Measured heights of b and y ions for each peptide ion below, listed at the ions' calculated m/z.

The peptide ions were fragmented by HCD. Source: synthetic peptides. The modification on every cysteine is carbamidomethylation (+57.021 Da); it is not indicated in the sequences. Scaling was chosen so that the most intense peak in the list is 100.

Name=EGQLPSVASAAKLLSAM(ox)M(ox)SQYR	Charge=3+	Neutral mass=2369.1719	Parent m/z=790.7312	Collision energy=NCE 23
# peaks
1. 175.119 : 2 [y1]
2. 315.130 : 15 [b3]
3. 428.214 : 11 [b4]
4. 680.342 : 2 [y11^2]
5. 715.860 : 2 [y12^2]
6. 782.404 : 1 [b8]
7. 794.895 : 3 [y14^2]
8. 830.413 : 13 [y15^2]
9. 879.948 : 3 [y16^2]
10. 923.464 : 5 [y17^2]
11. 940.473 : 5 [b10]
12. 971.990 : 100 [y18^2]
13. 1005.413 : 4 [y8]
14. 1028.532 : 16 [y19^2]
15. 1092.561 : 5 [y20^2]

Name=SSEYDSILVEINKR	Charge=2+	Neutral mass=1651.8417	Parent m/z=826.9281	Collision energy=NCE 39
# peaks
1. 175.071 : 22 [b2]
2. 175.119 : 52 [y1]
3. 303.214 : 12 [y2]
4. 304.114 : 23 [b3]
5. 417.257 : 17 [y3]
6. 436.272 : 2 [y7^2]
7. 467.177 : 5 [b4]
8. 492.814 : 1 [y8^2]
9. 530.341 : 40 [y4]
10. 536.330 : 1 [y9^2]
11. 582.204 : 5 [b5]
12. 659.383 : 45 [y5]
13. 669.236 : 4 [b6]
14. 758.452 : 66 [y6]
15. 782.320 : 1 [b7]
16. 871.536 : 100 [y7]
17. 984.620 : 25 [y8]
18. 1071.652 : 42 [y9]
19. 1186.679 : 36 [y10]
20. 1349.742 : 16 [y11]
21. 1478.785 : 2 [y12]

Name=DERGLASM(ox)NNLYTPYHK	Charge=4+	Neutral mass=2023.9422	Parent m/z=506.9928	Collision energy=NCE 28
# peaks
1. 147.113 : 13 [y1]
2. 245.077 : 2 [b2]
3. 272.648 : 32 [y4^2]
4. 284.172 : 23 [y2]
5. 286.145 : 5 [b5^2]
6. 321.664 : 4 [b6^2]
7. 323.171 : 8 [y5^2]
8. 365.180 : 4 [b7^2]
9. 401.178 : 4 [b3]
10. 404.703 : 4 [y6^2]
11. 438.698 : 2 [b8^2]
12. 447.235 : 10 [y3]
13. 458.199 : 10 [b4]
14. 461.884 : 6 [y11^3]
15. 495.719 : 5 [b9^2]
16. 518.267 : 6 [y8^2]
17. 544.288 : 100 [y4]
18. 552.741 : 25 [b10^2]
19. 571.283 : 67 [b5]
20. 575.288 : 12 [y9^2]
21. 594.298 : 2 [y15^3]
22. 609.283 : 21 [b11^2]
23. 637.312 : 7 [y16^3]
24. 642.321 : 55 [b6]
25. 645.336 : 60 [y5]
26. 648.806 : 13 [y10^2]
27. 692.322 : 23 [y11^2]
28. 727.840 : 10 [y12^2]
29. 729.353 : 15 [b7]
30. 784.382 : 3 [y13^2]
31. 808.399 : 49 [y6]
32. 876.388 : 5 [b8]
33. 921.483 : 9 [y7]
34. 990.431 : 3 [b9]
35. 1035.526 : 4 [y8]
36. 1104.474 : 4 [b10]
37. 1149.569 : 3 [y9]

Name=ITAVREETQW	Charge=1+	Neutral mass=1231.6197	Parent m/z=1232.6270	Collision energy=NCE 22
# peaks
1. 541.346 : 44 [b5]
2. 670.388 : 22 [b6]
3. 799.431 : 82 [b7]
4. 900.479 : 37 [b8]
5. 1028.537 : 100 [b9]

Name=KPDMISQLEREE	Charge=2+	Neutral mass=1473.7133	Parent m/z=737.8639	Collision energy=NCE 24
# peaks
1. 148.060 : 20 [y1]
2. 226.155 : 70 [b2]
3. 277.103 : 7 [y2]
4. 341.182 : 32 [b3]
5. 433.204 : 24 [y3]
6. 472.222 : 12 [b4]
7. 562.247 : 14 [y4]
8. 585.307 : 44 [b5]
9. 599.816 : 35 [b10^2]
10. 672.339 : 11 [b6]
11. 673.816 : 88 [y11^2]
12. 675.331 : 16 [y5]
13. 800.397 : 13 [b7]
14. 803.389 : 21 [y6]
15. 890.421 : 100 [y7]
16. 1003.505 : 29 [y8]
17. 1042.524 : 14 [b9]
18. 1134.546 : 43 [y9]
19. 1198.625 : 9 [b10]
20. 1249.573 : 69 [y10]
21. 1346.626 : 67 [y11]

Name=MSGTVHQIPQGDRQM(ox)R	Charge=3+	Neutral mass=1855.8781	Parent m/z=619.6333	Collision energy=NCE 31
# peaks
1. 175.119 : 4 [y1]
2. 219.080 : 11 [b2]
3. 276.101 : 2 [b3]
4. 303.661 : 11 [y4^2]
5. 377.149 : 12 [b4]
6. 502.241 : 26 [y8^2]
7. 558.783 : 20 [y9^2]
8. 613.276 : 13 [b6]
9. 622.812 : 53 [y10^2]
10. 691.341 : 100 [y11^2]
11. 740.875 : 31 [y12^2]
12. 791.399 : 9 [y13^2]
13. 819.910 : 26 [y14^2]
14. 854.419 : 13 [b8]
15. 863.426 : 54 [y15^2]